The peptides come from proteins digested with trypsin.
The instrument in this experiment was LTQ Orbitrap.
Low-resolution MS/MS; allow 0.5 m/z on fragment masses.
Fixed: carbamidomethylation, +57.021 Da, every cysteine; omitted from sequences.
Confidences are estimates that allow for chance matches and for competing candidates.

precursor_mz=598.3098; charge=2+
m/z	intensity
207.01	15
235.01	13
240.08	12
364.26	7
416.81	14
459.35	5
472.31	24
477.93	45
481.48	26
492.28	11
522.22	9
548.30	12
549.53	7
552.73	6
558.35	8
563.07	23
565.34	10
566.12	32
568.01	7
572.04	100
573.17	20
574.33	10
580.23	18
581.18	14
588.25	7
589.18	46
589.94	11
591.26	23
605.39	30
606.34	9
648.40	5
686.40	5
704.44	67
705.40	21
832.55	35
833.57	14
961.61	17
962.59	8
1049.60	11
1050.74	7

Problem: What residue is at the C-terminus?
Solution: Residue: lysine (K).

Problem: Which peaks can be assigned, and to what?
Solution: 704.44 -> y6, 589.18 -> p-18^2, 832.55 -> y7, 605.39 -> y5, 481.48 -> y8^2, 472.31 -> y8-18^2, 563.07 -> y9^2, 591.26 -> b5, 705.40 -> y6 13C, 961.61 -> y8, 416.81 -> y7^2, 833.57 -> y7 13C, 548.30 -> y4, 1049.60 -> b9, 492.28 -> b4, 606.34 -> y5 13C, 962.59 -> y8 13C, 364.26 -> b3, 588.25 -> y5-17, 1050.74 -> b9 13C, 648.40 -> b6, 686.40 -> y6-18

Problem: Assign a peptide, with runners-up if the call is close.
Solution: AYEKVGCQLK
Conf.: 99%

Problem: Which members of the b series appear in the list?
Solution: b3, b4, b5, b6 and b9.

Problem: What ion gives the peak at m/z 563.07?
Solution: For m/z 563.07, the assignment is y9^2: the last 9 residues (YEKVGCQLK), charge 2+.